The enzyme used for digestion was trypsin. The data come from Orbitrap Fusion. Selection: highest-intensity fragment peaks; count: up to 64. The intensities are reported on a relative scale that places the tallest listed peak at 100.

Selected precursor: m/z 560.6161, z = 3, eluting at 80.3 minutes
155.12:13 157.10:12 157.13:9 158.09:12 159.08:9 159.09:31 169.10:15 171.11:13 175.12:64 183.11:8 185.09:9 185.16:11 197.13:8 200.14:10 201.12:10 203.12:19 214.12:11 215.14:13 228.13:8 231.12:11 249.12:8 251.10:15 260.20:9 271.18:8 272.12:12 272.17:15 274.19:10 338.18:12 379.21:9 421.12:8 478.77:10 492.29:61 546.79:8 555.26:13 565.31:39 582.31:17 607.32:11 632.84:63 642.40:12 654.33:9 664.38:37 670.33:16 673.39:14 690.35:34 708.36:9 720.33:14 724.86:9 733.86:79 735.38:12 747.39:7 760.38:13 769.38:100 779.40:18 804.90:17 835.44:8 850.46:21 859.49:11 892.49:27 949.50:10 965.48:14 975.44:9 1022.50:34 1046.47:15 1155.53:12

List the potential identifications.
AAASDTATRVEDGFLR
Certainty: near certain

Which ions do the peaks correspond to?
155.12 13 ?
157.10 12 ?
157.13 9 ?
158.09 12 y1-NH3
159.08 9 int. AS
159.09 31 ?
169.10 15 ?
171.11 13 ?
175.12 64 y1
183.11 8 ?
185.09 9 ?
185.16 11 ?
197.13 8 ?
200.14 10 ?
201.12 10 ?
203.12 19 ?
214.12 11 b3
215.14 13 ?
228.13 8 ?
231.12 11 ?
249.12 8 ?
251.10 15 ?
260.20 9 ?
271.18 8 y2-NH3
272.12 12 ?
272.17 15 ?
274.19 10 ?
338.18 12 ?
379.21 9 ?
421.12 8 ?
478.77 10 ?
492.29 61 y4
546.79 8 y9++
555.26 13 ?
565.31 39 ?
582.31 17 y10++
607.32 11 y5
632.84 63 y11++
642.40 12 ?
654.33 9 ?
664.38 37 ?
670.33 16 ?
673.39 14 ?
690.35 34 y12++
708.36 9 ?
720.33 14 ?
724.86 9 y13-H2O++
733.86 79 y13++
735.38 12 ?
747.39 7 ?
760.38 13 y14-H2O++
769.38 100 y14++
779.40 18 ?
804.90 17 y15++
835.44 8 ?
850.46 21 ?
859.49 11 ?
892.49 27 ?
949.50 10 ?
965.48 14 ?
975.44 9 ?
1022.50 34 ?
1046.47 15 ?
1155.53 12 ?
Probable second peptide in the scan: VGDWVQVYR, charge 2, m/z 561.29; its peaks: 157.10 -> b2, 272.12 -> b3, 338.18 -> y2, 565.31 -> y4, 664.38 -> y5, 850.46 -> y6, 965.48 -> y7, 1022.50 -> y8